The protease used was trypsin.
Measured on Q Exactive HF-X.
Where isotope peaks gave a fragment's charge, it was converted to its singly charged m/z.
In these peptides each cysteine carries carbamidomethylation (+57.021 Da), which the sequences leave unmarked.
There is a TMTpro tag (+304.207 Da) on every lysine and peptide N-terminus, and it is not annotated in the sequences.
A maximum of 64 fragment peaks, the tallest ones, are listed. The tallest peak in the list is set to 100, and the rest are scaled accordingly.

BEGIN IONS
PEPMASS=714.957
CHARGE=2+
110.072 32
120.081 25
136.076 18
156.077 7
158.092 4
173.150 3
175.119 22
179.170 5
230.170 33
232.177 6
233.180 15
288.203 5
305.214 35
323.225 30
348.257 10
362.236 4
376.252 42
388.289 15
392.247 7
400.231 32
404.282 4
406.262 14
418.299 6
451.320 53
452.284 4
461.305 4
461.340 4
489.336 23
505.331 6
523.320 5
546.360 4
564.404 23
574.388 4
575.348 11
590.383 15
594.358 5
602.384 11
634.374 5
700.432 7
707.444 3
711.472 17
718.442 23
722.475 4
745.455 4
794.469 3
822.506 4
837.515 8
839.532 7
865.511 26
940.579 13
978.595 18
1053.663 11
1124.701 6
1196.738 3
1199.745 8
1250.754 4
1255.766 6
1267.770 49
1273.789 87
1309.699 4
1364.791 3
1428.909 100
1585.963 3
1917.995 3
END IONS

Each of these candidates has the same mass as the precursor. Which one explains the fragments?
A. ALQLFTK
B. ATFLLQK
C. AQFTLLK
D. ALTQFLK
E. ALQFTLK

D = ALTQFLK.

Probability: 0.99
Ions assigned: imm(F) = 120.08; whole tag = 305.21; a1+ = 348.26; b1+ = 376.25; y1+ = 451.32; a2+ = 461.34; b2+ = 489.34; y2+ = 564.40; b3+ = 590.38; b4-H2O+ = 700.43; y3+ = 711.47; b4+ = 718.44; y4-NH3+ = 822.51; a5+ = 837.52; y4+ = 839.53; b5+ = 865.51; y5+ = 940.58; b6+ = 978.60; y6+ = 1053.66; precursor+ = 1428.91